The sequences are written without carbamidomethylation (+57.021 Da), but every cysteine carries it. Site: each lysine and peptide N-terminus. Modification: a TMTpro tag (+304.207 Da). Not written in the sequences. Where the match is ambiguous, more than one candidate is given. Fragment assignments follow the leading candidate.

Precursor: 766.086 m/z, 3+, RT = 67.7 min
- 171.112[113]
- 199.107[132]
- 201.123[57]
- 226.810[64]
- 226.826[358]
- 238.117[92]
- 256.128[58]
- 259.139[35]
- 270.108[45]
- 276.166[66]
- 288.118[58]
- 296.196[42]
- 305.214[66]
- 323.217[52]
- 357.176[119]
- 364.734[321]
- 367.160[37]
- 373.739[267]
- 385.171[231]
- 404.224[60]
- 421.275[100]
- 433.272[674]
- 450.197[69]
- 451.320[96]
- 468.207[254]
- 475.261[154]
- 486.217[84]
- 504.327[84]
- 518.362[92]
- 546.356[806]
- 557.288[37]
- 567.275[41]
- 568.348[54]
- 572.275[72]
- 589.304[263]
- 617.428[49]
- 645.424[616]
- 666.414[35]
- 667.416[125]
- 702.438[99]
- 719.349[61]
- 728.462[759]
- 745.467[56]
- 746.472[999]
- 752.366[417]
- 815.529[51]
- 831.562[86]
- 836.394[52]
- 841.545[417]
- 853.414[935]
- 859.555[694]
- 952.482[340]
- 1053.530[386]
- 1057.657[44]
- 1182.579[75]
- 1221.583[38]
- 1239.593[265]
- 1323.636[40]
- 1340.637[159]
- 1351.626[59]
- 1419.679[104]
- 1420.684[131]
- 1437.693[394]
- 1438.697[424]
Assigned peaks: 276.166 = y2 +TR | 404.224 = y3 +Q | 475.261 = y4 +A | 589.304 = y5 +N | 752.366 = y6 +Y | 853.414 = y7 +T | 952.482 = y8 +V | 1053.530 = y9 +T | 1182.579 = y10 +E | 1239.593 = y11 +G | 1340.637 = y12 +T | 1437.693 = y13 +P | 719.349 = y13(2+) | 433.272 = b1 +Q | 546.356 = b2 +I | 645.424 = b3 +V | 746.472 = b4 +T | 859.555 = b5 +L | 1057.657 = b7 +PT | 259.139 = y2-NH3 | 572.275 = y5-NH3 | 836.394 = y7-NH3 | 1221.583 = y11-H2O | 1419.679 = y13-H2O | 728.462 = b4-H2O | 841.545 = b5-H2O | 518.362 = a2 | 617.428 = a3 | 831.562 = a5 | 171.112 = int PT-CO | 199.107 = int PT | 201.123 = int VT | 238.117 = int PTG-H2O | 256.128 = int PTG | 270.108 = int TGE-H2O | 288.118 = int TGE | 385.171 = int PTGE | 450.197 = int TYNA | 486.217 = int PTGET | 305.214 = tag ion | 1420.684 = y13-H2O isotope | 1438.697 = y13 isotope
Rank 1: QIVTLPTGETVTYNAQTR, probability 0.99
Elemental formula: C94[13C]7H167N25[15N]2O33
Matched intensity: 82%
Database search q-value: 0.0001
Organism: Bdellovibrio bacteriovorus
Neutral mass: 2295.236 Da
Residues the ladder does not order: T17-R18

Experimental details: Sample species: Bdellovibrio bacteriovorus HD100. Experimental condition: strain: HD100 and K-12 MG1655; material: cell pellet; genotype: wild type; medium: Ca/HEPES buffer. The protease here was trypsin. Instrument of acquisition: Orbitrap Fusion Lumos.